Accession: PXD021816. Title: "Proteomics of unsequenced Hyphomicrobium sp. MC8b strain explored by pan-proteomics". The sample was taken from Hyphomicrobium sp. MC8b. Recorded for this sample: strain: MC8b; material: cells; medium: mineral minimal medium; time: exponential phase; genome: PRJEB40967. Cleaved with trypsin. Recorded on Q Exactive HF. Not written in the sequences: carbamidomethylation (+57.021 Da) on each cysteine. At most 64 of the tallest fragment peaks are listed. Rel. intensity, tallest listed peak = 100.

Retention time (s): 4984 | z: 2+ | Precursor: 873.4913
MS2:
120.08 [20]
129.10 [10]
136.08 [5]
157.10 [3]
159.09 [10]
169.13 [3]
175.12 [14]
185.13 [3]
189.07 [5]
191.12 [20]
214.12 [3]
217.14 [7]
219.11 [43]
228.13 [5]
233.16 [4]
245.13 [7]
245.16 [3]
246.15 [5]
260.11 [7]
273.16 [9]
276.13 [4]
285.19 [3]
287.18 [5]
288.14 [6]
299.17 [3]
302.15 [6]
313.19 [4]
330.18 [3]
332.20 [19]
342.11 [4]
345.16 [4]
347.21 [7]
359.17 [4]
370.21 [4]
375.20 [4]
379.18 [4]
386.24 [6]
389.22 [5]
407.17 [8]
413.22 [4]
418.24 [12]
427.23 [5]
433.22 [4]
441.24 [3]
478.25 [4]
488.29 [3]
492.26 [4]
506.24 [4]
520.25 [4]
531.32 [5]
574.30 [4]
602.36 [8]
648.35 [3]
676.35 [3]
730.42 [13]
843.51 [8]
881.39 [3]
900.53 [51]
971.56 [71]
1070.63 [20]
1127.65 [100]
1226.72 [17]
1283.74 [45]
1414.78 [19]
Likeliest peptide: AFIMGVGVAGLQAIATAR (prob. 99%)
Modified residues: none; Precursor error: +1.3 ppm; Matched intensity: 82%; Order not shown by the fragments: A1-F2
Assigned peaks: 175.12: y1, 246.15: y2, 347.21: y3, 418.24: y4, 531.32: y5, 602.36: y6, 730.42: y7, 843.51: y8, 900.53: y9, 971.56: y10, 1070.63: y11, 1127.65: y12, 1226.72: y13, 1283.74: y14, 1414.78: y15, 219.11: b2, 332.20: b3, 676.35: b7, 330.18: y3-17, 191.12: a2, 648.35: a7, 129.10: int GV-28, 157.10: int GV, 185.13: int AI, 189.07: int MG, 214.12: int GVG, 217.14: int IM-28, 228.13: int GVA, 245.13: int IM, 288.14: int MGV, 299.17: int GLQ, 302.15: int IMG, 313.19: int LQA, 345.16: int MGVG, 370.21: int AGLQ, 120.08: imm(F)